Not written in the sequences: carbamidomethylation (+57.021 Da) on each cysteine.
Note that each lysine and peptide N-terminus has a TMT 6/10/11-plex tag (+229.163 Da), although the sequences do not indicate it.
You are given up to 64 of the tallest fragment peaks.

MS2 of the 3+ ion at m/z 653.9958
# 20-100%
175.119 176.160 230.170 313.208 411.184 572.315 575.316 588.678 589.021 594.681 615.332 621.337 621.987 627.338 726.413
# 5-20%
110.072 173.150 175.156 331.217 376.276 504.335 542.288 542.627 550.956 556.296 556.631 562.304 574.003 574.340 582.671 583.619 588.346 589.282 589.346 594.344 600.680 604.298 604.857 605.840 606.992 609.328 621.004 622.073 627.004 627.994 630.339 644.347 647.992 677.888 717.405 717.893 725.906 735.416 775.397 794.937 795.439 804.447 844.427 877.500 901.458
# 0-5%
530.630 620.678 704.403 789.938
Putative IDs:
#1 T[Phospho]PPQQKS[Phospho]PTTTR (0.90)
Modified residues: phosphorylation on T1 and phosphorylation on S7; Formula: C72[13C]8H138N20[15N]2O30P2; Calculated mass: 1958.9634 Da; Intensity explained: 32%; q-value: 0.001; Protein: DENN domain-containing protein 5B (Dennd5b, A2RSQ0); Taxon: Mus musculus; Observed mass: 1958.966 Da
Peak identities: {"y_1": 175.119, "whole tag": 230.170, "b_1": 411.184, "y_5": 575.316, "p-98(3+)": 621.337, "y_6-98": 644.347, "p-18(3+)": 647.992, "y_10-98(2+)": 677.888, "y_11-98(2+)": 726.413, "y_11(2+)": 775.397}

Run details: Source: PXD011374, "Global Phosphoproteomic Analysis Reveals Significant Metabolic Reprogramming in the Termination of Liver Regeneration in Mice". The sample was obtained from Mus musculus. Conditions of this sample: material: liver; extract: phosphopeptides (IMAC enrichment). The proteins underwent trypsin digestion. Fragment spectra were generated by HCD and measured on Q Exactive Plus.